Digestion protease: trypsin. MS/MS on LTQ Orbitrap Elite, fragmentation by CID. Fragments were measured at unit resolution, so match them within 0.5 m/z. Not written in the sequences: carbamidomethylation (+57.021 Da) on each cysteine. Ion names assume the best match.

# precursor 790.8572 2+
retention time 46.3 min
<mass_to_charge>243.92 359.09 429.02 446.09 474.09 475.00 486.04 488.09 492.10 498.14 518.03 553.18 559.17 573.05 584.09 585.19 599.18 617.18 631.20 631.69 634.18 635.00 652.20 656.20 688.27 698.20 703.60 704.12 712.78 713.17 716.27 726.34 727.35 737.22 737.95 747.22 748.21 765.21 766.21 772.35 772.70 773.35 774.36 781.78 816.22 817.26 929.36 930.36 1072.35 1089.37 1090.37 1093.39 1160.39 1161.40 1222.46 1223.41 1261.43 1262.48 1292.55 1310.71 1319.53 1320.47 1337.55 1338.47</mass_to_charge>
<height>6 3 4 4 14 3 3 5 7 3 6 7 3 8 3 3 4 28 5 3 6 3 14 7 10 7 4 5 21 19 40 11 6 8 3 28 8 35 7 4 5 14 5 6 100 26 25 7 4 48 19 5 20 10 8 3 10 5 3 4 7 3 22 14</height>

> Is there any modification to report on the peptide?
Nope.

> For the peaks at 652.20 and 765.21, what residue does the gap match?
A residue mass of 113.08, that of leucine or isoleucine (L/I), matches the observed gap of 113.01.

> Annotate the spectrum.
mz,ion
359.09,y3 +DPK
488.09,y4 +E
559.17,y5 +A
816.22,y7 +PC
929.36,y8 +L
1089.37,y9 +C
1160.39,y10 +A
1261.43,y11 +T
631.20,y11(2+)
712.78,y12(2+) +Y
492.10,b5
652.20,b6 +C
765.21,b7 +L
1093.39,b10 +PCA
1222.46,b11 +E
1337.55,b12 +D
1072.35,y9-NH3
474.09,b5-H2O
634.18,b6-H2O
747.22,b7-H2O
1319.53,b12-H2O
781.78,precursor-H2O(2+)
475.00,b5-H2O isotope
635.00,b6-H2O isotope
748.21,b7-H2O isotope
766.21,b7 isotope
817.26,y7 isotope
930.36,y8 isotope
1090.37,y9 isotope
1161.40,y10 isotope
1223.41,b11 isotope
1262.48,y11 isotope
1320.47,b12-H2O isotope
1338.47,b12 isotope

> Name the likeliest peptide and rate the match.
GVYTACLPCAEDPK
Probability: 99%

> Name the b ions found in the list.
b5, b6, b7, b10, b11 and b12.

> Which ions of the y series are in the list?
y3, y4, y5, y7, y8, y9, y10, y11 and y12.

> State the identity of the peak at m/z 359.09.
The ion y3 accounts for m/z 359.09: the last 3 residues (DPK), charge 1+.

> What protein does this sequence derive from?
LPS-assembly protein LptD (lptD, A0A444HT58, Rhizobium leguminosarum), residues 161 to 174; number of other genes with the same peptide: 2.